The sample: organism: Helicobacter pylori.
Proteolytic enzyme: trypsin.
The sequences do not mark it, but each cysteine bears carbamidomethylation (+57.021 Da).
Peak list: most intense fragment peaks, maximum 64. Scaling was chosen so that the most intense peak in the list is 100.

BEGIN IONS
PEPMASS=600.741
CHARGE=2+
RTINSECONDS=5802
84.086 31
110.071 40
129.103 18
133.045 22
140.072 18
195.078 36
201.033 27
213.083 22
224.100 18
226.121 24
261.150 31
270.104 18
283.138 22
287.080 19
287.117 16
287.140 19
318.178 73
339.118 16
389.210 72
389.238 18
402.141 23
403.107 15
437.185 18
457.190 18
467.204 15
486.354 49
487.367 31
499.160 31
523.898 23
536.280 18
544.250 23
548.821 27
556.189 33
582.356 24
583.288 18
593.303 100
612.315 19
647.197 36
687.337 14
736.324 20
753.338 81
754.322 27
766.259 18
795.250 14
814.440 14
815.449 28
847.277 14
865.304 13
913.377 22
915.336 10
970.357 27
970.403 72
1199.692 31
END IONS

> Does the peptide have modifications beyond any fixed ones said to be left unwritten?
No modification to report.

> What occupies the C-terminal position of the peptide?
Lysine, i.e. K.

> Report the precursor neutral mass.
M = (m/z − 1.00728) × 2 = 1199.467 Da.

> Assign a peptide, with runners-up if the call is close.
ETGCCGFAGNK (prob. 99%)

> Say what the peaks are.
318.178 y(3); 389.210 y(4); 536.280 y(5); 593.303 y(6); 753.338 y(7); 913.377 y(8); 457.190 y(8)(2+); 970.403 y(9); 129.103 y(1)-H2O; 270.104 b(3)-H2O; 647.197 b(6)-H2O; 865.304 b(8)-H2O; 133.045 immonium C(cam)

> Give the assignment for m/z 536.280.
The peak at m/z 536.280 is y(5): the last 5 residues (FAGNK), charge 1+.

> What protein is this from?
D-lactate dehydrogenase (cytochrome) (EGM89_05095, A0AB74KMJ8, Helicobacter pylori), residues 880 to 890 (not unique: other genes encoding it, 35).

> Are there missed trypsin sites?
None present.